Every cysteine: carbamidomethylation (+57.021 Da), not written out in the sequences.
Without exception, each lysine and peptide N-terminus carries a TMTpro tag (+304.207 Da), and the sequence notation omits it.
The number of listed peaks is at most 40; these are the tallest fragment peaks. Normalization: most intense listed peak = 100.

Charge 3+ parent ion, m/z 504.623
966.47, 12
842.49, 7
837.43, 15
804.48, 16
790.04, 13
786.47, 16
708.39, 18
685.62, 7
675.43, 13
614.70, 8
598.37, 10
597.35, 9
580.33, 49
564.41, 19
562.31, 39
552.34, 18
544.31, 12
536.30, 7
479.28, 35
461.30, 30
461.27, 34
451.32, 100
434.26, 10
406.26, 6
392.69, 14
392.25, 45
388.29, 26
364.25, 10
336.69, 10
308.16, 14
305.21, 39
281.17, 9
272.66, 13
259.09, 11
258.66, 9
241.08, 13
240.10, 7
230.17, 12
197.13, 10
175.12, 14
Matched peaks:
451.32 → y1 +K
564.41 → y2 +I
675.43 → y3 +E[-18.0106]
804.48 → y4 +E
392.25 → b1 +S
479.28 → b2 +S
580.33 → b3 +T
708.39 → b4 +Q
837.43 → b5 +E
786.47 → y4-H2O
461.27 → b2-H2O
562.31 → b3-H2O
364.25 → a1
552.34 → a3
241.08 → int EE[-18.0106]
305.21 → tag ion
Leading candidate: SSTQEE[-18.0106]IK
Match confidence: 85%
Other possibilities: another sequence or form 15%
Mods: dehydration on E6; Calculated monoisotopic mass: 1510.8488 Da; Precursor neutral mass: 1510.847 Da

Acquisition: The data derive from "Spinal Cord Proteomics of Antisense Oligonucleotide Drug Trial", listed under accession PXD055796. Species of origin: Homo sapiens. Experimental condition: run type: fraction series; material: spinal cord tissue; extract: high-pH reversed-phase peptide fraction; fraction: 55. Proteolysis: trypsin. Spectra from Orbitrap Astral, fragmentation method HCD.